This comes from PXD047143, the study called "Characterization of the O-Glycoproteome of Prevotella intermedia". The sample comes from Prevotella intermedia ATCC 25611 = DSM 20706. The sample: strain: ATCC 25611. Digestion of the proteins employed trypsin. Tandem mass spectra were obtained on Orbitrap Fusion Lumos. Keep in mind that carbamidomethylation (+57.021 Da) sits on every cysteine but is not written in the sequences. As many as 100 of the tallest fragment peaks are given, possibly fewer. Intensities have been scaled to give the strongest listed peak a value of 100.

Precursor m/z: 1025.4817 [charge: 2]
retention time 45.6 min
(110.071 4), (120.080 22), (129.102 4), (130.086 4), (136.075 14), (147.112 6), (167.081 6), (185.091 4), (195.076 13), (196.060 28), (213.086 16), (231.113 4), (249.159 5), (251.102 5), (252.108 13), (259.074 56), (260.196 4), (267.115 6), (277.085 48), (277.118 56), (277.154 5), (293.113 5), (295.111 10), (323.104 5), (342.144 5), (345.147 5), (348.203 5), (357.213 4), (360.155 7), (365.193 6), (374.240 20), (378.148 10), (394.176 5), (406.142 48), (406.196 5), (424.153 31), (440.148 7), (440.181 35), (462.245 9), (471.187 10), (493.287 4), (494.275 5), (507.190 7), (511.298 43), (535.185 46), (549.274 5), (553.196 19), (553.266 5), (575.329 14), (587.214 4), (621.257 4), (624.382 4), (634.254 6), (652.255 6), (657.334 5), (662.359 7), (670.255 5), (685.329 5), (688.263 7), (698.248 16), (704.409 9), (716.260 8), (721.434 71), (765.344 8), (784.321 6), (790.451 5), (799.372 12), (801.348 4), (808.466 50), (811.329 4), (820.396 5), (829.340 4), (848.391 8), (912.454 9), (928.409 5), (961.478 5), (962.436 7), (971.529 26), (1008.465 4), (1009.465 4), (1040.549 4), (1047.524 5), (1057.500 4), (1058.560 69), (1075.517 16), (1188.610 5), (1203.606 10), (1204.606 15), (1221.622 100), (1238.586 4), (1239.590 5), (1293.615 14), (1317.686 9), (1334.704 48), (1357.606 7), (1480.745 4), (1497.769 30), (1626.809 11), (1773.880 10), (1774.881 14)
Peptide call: EM(ox)FEYLYSYSPLHNLK
Certainty: firm, 99%
Modified residues: oxidation on M2
Calculated mass: 2048.9554 Da
Order not shown by the fragments: E1-M2
Interpreted peaks: [(147.112, "y1"), (260.196, "y2"), (374.240, "y3"), (511.298, "y4"), (624.382, "y5"), (721.434, "y6"), (808.466, "y7"), (971.529, "y8"), (1058.560, "y9"), (1221.622, "y10"), (1334.704, "y11"), (1497.769, "y12"), (1626.809, "y13"), (1773.880, "y14"), (277.085, "b2"), (424.153, "b3"), (553.196, "b4"), (716.260, "b5"), (829.340, "b6"), (129.102, "y1-H2O"), (130.086, "y1-NH3"), (357.213, "y3-NH3"), (493.287, "y4-H2O"), (494.275, "y4-NH3"), (704.409, "y6-NH3"), (790.451, "y7-H2O"), (1040.549, "y9-H2O"), (1203.606, "y10-H2O"), (1204.606, "y10-NH3"), (1317.686, "y11-NH3"), (1480.745, "y12-NH3"), (213.086, "b2-CH4SO"), (259.074, "b2-H2O"), (360.155, "b3-CH4SO"), (406.142, "b3-H2O"), (535.185, "b4-H2O"), (698.248, "b5-H2O"), (765.344, "b6-CH4SO"), (811.329, "b6-H2O"), (928.409, "b7-CH4SO"), (688.263, "a5"), (801.348, "a6"), (167.081, "int(SP-H2O)"), (185.091, "int(SP)"), (249.159, "int(YL-CO)"), (251.102, "int(YS)"), (252.108, "int(HN)"), (267.115, "int(M(ox)F-CO)"), (277.118, "int(FE)"), (277.154, "int(YL)"), (293.113, "int(EY)"), (295.111, "int(M(ox)F)"), (348.203, "int(PLH)"), (365.193, "int(LHN)"), (406.196, "int(EYL)"), (440.181, "int(FEY)"), (462.245, "int(PLHN)"), (553.266, "int(FEYL)"), (575.329, "int(PLHNL)"), (587.214, "int(M(ox)FEY)"), (110.071, "Imm-H"), (120.080, "Imm-F"), (136.075, "Imm-Y"), (1774.881, "y14 M+1")]